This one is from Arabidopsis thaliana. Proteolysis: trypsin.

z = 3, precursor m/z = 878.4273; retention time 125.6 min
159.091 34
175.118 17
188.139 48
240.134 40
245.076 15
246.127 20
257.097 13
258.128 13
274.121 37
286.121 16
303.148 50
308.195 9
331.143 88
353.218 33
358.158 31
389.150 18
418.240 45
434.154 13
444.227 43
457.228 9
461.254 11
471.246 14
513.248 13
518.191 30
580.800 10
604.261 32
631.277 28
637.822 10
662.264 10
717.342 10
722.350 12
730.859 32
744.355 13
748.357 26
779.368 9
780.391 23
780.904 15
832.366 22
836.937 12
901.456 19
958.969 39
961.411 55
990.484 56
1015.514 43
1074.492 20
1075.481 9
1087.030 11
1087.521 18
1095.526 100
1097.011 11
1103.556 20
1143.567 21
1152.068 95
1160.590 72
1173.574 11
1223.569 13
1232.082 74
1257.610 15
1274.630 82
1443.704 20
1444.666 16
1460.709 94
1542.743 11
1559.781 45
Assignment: (cam)-IC(cam)LC(cam)LDEIVWNGLLENTDKDR (prob. 65%); or something unlisted (prob. 35%)
Neutral mass: 2632.260 Da
Interpreted peaks: 175.118 (y1+), 418.240 (y3+), 748.357 (y6+), 990.484 (y8+), 1160.590 (y10+), 580.800 (y10++), 1274.630 (y11+), 637.822 (y11++), 1460.709 (y12+), 730.859 (y12++), 1559.781 (y13+), 780.391 (y13++), 836.937 (y14++), 901.456 (y15++), 958.969 (y16++), 1015.514 (y17++), 1095.526 (y18++), 1152.068 (y19++), 1232.082 (y20++), 331.143 (b2+), 444.227 (b3+), 604.261 (b4+), 717.342 (b5+), 832.366 (b6+), 961.411 (b7+), 1074.492 (b8+), 1173.574 (b9+), 1143.567 (y10-NH3+), 1257.610 (y11-NH3+), 722.350 (y12-NH3++), 1542.743 (y13-NH3+), 1223.569 (y20-NH3++), 303.148 (a2+), 245.076 (DE internal), 246.127 (C(cam)L-CO internal), 274.121 (C(cam)L internal), 358.158 (LDE internal), 389.150 (C(cam)LD internal), 434.154 (C(cam)LC(cam) internal), 457.228 (DEIV internal), 471.246 (LDEI internal), 518.191 (C(cam)LDE internal), 159.091 (immonium W)